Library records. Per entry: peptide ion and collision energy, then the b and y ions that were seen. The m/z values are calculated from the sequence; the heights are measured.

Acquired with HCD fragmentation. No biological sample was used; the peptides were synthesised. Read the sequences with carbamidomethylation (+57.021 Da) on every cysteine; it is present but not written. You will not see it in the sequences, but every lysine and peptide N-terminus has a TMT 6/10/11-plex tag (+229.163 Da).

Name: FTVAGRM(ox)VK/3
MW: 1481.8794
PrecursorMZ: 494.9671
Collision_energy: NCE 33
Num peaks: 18
238.176 3 y2^2
311.693 11 y3^2
376.276 100 y1
377.239 20 b1
389.744 2 y4^2
431.261 76 b6^2
453.773 3 y6^2
475.344 42 y2
478.286 22 b2
503.307 3 y7^2
504.779 5 b7^2
553.831 12 y8^2
577.355 31 b3
622.380 13 y3
648.392 18 b4
705.413 8 b5
835.502 2 y5
1106.655 3 y8

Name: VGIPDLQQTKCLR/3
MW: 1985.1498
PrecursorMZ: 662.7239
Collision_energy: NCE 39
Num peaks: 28
175.119 48 y1
288.203 8 y2
329.239 44 b1
386.260 89 b2
403.249 5 y4^2
448.234 7 y3
453.773 5 y5^2
499.344 98 b3
517.803 6 y6^2
581.832 7 y7^2
638.374 100 y8^2
695.887 3 y9^2
711.424 79 b5
744.414 53 y10^2
769.969 3 b10^2
800.956 2 y11^2
805.492 3 y4
824.508 11 b6
829.466 16 y12^2
849.984 2 b11^2
906.539 11 y5
952.567 4 b7
1034.598 6 y6
1080.625 1 b8
1162.656 3 y7
1275.740 3 y8
1390.767 1 y9
1487.820 9 y10

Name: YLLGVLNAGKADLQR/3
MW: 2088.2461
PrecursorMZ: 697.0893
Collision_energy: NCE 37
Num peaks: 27
175.119 44 y1
393.234 50 b1
416.262 100 y3
506.318 44 b2
508.806 6 y7^2
544.325 12 y8^2
601.346 19 y9^2
602.326 12 y5
619.402 25 b3
657.888 19 y10^2
676.423 50 b4
735.933 38 y12^2
744.471 12 b10^2
775.492 50 b5
779.990 6 b11^2
792.475 38 y13^2
837.503 88 b12^2
849.017 38 y14^2
888.576 12 b6
894.045 12 b13^2
958.074 31 b14^2
1002.619 6 b7
1016.605 12 y7
1087.642 6 y8
1201.685 12 y9
1314.769 12 y10
1470.859 12 y12

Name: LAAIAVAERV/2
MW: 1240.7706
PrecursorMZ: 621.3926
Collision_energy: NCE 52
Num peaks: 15
118.086 2 y1
274.187 19 y2
343.254 45 b1
403.230 2 y3
414.291 63 b2
474.267 9 y4
485.328 100 b3
573.336 2 y5
598.413 55 b4
644.373 2 y6
669.450 38 b5
757.457 1 y7
768.518 4 b6
828.494 1 y8
899.531 2 y9

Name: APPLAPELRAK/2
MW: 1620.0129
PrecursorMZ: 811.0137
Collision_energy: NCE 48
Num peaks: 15
301.207 100 b1
376.276 50 y1
398.260 27 b2
447.313 58 y2
495.313 5 b3
603.414 5 y3
608.397 8 b4
612.387 3 y9^2
679.434 4 b5
716.498 22 y4
942.593 11 y6
1013.630 6 y7
1126.715 3 y8
1223.767 5 y9
1320.820 6 y10

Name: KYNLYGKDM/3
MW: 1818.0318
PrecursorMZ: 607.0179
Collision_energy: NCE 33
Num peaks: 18
150.058 3 y1
265.085 2 y2
294.218 28 b1^2
375.749 22 b2^2
421.718 5 y5^2
432.771 100 b3^2
489.313 76 b4^2
570.845 52 b5^2
587.428 9 b1
599.355 12 b6^2
679.365 53 y4
842.428 41 y5
864.534 5 b3
955.512 12 y6
977.618 3 b4
1069.555 5 y7
1140.682 3 b5
1232.618 5 y8

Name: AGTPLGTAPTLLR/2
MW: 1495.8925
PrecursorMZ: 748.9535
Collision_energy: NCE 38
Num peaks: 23
175.119 72 y1
288.203 7 y2
301.207 45 b1
358.229 46 b2
401.287 5 y3
414.751 2 y8^2
459.276 100 b3
502.335 2 y4
519.819 3 y10^2
599.388 22 y5
669.413 19 b5
670.425 15 y6
726.435 21 b6
771.472 6 y7
827.482 28 b7
828.494 35 y8
898.520 42 b8
941.578 8 y9
1038.631 82 y10
1096.620 12 b10
1139.678 7 y11
1196.700 21 y12
1209.704 5 b11